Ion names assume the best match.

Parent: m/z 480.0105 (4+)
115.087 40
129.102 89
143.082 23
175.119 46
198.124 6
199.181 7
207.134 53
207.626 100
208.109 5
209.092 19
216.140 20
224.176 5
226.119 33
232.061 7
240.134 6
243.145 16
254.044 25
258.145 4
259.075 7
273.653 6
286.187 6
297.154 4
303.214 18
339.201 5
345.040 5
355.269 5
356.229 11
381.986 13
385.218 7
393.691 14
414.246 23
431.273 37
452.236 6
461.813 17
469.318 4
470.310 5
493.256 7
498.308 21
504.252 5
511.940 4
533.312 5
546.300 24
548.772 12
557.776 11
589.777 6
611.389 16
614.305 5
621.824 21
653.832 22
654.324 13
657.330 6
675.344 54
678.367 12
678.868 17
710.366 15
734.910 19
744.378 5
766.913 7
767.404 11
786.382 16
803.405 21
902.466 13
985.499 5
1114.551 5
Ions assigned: 175.119 y1 +R; 303.214 y2 +K; 431.273 y3 +Q; 216.140 y3 2+; 546.300 y4 +D; 273.653 y4 2+; 675.344 y5 +E; 803.405 y6 +Q; 902.466 y7 +V; 589.777 y9 2+ +EM(ox); 653.832 y10 2+ +K; 710.366 y11 2+ +I; 766.913 y12 2+ +L; 143.082 b2 +AA; 385.218 b4 +NK; 498.308 b5 +L; 611.389 b6 +I; 286.187 y2-NH3; 414.246 y3-NH3; 207.626 y3-NH3 2+; 657.330 y5-H2O; 786.382 y6-NH3; 393.691 y6-NH3 2+; 1114.551 y9-CH4SO; 557.776 y9-CH4SO 2+; 621.824 y10-CH4SO 2+; 678.367 y11-CH4SO 2+; 734.910 y12-CH4SO 2+; 115.087 a2; 470.310 a5; 240.134 int(KE-H2O); 243.145 int(NK); 258.145 int(KE); 355.269 int(KLI); 356.229 int(NKL); 504.252 int(KEM(ox)V); 678.868 y11-CH4SO 2+ isotope
Candidate: AANKLIKEM(ox)VQEDQKR - firm
Modifications: oxidation on M9
Calculated mass: 1916.0149 Da
Mass error: -1.1 ppm
Protein: ADP-ribosylation factor-binding protein GGA1 (GGA1, Q9UJY5)
Residues: 192-207
Organism: Homo sapiens
Precursor neutral mass: 1916.013 Da
Stretches of unproven order: N3-K4, E8-M9

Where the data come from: Source organism: Homo sapiens. For digestion, trypsin was used. These are HCD spectra.